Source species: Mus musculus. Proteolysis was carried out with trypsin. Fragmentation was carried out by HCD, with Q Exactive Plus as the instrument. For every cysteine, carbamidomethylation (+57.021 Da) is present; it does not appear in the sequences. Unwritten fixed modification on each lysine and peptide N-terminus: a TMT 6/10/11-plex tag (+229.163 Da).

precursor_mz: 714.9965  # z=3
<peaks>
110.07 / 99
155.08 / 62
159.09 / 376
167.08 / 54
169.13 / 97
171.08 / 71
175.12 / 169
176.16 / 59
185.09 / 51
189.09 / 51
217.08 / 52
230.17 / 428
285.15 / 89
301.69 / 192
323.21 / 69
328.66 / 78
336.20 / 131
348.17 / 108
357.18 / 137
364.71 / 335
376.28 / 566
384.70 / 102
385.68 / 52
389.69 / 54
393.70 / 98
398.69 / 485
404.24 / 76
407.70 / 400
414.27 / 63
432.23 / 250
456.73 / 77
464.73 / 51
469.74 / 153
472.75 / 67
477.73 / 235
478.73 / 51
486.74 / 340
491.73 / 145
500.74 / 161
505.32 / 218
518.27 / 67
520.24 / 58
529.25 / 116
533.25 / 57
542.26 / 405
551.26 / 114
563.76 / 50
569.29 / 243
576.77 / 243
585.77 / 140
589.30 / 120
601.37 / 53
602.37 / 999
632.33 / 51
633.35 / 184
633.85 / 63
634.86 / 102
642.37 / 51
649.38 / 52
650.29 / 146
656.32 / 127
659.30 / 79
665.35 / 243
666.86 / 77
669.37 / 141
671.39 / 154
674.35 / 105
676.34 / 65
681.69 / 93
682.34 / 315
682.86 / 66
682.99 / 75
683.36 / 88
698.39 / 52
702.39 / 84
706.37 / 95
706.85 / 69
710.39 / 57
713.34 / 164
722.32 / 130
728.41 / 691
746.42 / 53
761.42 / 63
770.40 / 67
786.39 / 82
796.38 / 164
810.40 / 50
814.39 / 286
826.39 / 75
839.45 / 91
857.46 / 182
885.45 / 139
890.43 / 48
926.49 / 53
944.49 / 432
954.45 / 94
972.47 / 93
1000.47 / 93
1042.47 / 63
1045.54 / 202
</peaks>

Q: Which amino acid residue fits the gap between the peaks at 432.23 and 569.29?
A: The match is histidine (H): gap 137.06, residue mass 137.06.

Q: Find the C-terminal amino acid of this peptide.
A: Lysine (K).

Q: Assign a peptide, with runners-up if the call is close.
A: SDHSGTWTSEGS[+79.9663]PEK
Conf.: 0.99
Also possible: n/a

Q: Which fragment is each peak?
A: 602.37 (y3) | 728.41 (y5-H3PO4) | 376.28 (y1) | 398.69 (b6-H2O++) | 944.49 (y7-H3PO4) | 230.17 (intact tag) | 542.26 (b8-H2O++) | 407.70 (b6++) | 159.09 (Imm-W) | 364.71 (y5-H3PO4++) | 682.34 (p-H3PO4+++) | 814.39 (b6) | 432.23 (b2) | 569.29 (b3) | 505.32 (y2) | 1045.54 (y8-H3PO4) | 301.69 (y3++) | 857.46 (y6-H3PO4) | 796.38 (b6-H2O) | 713.34 (b5) | 500.74 (b7++) | 671.39 (y4-H3PO4) | 650.29 (b10-H2O++) | 491.73 (b7-H2O++) | 585.77 (b9-H2O++) | 357.18 (b5++) | 336.20 (y4-H3PO4++) | 722.32 (b12-H3PO4++) | 656.32 (b4) | 551.26 (b8++) | 348.17 (b5-H2O++) | 110.07 (Imm-H) | 1000.47 (b7) | 972.47 (a7) | 285.15 (b3++) | 786.39 (a6) | 659.30 (b10++) | 328.66 (b4++) | 404.24 (a2) | 826.39 (y5) | 171.08 (TS-H2O internal) | 472.75 (y7-H3PO4++) | 1042.47 (y7) | 217.08 (SE internal) | 189.09 (TS internal)